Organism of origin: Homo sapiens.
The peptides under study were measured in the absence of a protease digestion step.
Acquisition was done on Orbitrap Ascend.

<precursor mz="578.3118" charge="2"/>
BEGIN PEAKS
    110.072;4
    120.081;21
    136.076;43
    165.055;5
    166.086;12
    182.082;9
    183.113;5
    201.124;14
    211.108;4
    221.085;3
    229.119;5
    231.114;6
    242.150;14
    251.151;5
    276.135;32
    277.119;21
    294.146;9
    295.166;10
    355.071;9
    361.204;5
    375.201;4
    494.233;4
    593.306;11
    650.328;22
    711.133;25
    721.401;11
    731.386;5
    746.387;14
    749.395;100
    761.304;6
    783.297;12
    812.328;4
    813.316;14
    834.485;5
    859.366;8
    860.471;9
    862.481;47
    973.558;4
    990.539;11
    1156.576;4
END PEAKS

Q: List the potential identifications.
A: LHDQVGVIQF
Est. probability: 99%

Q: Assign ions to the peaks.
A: 166.086: y1 +F, 294.146: y2 +Q, 251.151: b2 +LH, 494.233: b4 +DQ, 593.306: b5 +V, 650.328: b6 +G, 749.395: b7 +V, 375.201: b7++, 862.481: b8 +I, 990.539: b9 +Q, 276.135: y2-H2O, 277.119: y2-NH3, 731.386: b7-H2O, 721.401: a7, 834.485: a8, 242.150: int. IQ, 110.072: immonium H, 120.081: immonium F

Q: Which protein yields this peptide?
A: Coatomer subunit alpha (COPA, P53621), residues 943 to 952.

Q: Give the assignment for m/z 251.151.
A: m/z 251.151 is identified as b2, representing the first 2 residues (LH), charge 1+.

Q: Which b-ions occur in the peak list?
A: b2, b4, b5, b6, b7, b8 and b9.

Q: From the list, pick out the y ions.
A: y1 and y2.